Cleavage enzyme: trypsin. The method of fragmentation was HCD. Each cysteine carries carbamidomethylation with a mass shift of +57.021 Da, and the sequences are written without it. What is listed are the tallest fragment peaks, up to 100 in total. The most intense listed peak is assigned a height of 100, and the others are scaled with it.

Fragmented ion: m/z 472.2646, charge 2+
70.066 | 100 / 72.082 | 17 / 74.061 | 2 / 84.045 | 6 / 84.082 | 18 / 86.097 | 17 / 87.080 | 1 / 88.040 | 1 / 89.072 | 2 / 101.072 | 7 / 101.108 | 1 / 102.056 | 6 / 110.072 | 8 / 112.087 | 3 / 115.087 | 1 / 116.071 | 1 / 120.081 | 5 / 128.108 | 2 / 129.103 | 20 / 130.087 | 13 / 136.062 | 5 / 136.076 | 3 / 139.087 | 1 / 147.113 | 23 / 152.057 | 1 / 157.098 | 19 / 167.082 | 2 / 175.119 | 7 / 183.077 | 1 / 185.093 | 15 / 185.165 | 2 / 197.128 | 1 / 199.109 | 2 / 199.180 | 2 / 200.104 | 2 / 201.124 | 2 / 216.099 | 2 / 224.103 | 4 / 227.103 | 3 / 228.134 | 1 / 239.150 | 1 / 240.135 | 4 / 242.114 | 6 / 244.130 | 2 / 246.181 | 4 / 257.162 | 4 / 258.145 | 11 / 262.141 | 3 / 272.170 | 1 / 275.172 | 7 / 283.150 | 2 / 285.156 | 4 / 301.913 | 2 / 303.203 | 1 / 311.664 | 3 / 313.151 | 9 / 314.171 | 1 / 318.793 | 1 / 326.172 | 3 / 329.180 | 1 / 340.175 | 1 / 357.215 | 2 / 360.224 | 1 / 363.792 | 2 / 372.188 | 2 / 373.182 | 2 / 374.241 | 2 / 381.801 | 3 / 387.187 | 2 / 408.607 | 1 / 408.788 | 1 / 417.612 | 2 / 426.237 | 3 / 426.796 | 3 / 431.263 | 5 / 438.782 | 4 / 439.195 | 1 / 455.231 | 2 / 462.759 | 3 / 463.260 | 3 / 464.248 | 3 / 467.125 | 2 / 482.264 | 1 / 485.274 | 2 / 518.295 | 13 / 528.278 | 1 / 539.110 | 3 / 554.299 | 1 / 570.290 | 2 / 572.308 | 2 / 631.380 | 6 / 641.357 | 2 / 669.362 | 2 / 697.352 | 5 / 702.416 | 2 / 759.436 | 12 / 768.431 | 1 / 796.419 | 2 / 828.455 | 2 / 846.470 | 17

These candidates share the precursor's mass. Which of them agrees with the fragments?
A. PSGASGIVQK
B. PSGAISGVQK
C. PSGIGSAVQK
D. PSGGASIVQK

B fits best. Ion matches (b and y): 12 for A, 15 for B, 10 for C and 10 for D.

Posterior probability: 99%
Explained peaks: [(70.07, "Imm-P"), (72.08, "Imm-V"), (84.05, "Imm-Q-NH3"), (84.08, "Imm-K-NH3"), (86.10, "Imm-L/I"), (101.07, "Imm-Q"), (101.11, "Imm-K"), (129.10, "y(1)-H2O"), (130.09, "y(1)-NH3"), (147.11, "y(1)"), (157.10, "a(2)"), (167.08, "b(2)-H2O"), (185.09, "b(2)"), (201.12, "internal-IS"), (216.10, "internal-SGA"), (224.10, "b(3)-H2O"), (228.13, "internal-VQ"), (242.11, "b(3)"), (244.13, "internal-SGV"), (257.16, "y(2)-H2O"), (258.15, "y(2)-NH3"), (275.17, "y(2)"), (285.16, "a(4)"), (313.15, "b(4)"), (357.22, "y(3)-NH3"), (372.19, "internal-SGVQ"), (374.24, "y(3)"), (426.24, "b(5)"), (431.26, "y(4)"), (463.26, "parent-H2O²⁺"), (518.30, "y(5)"), (570.29, "b(7)"), (631.38, "y(6)"), (669.36, "b(8)"), (702.42, "y(7)"), (759.44, "y(8)"), (828.46, "y(9)-H2O"), (846.47, "y(9)")]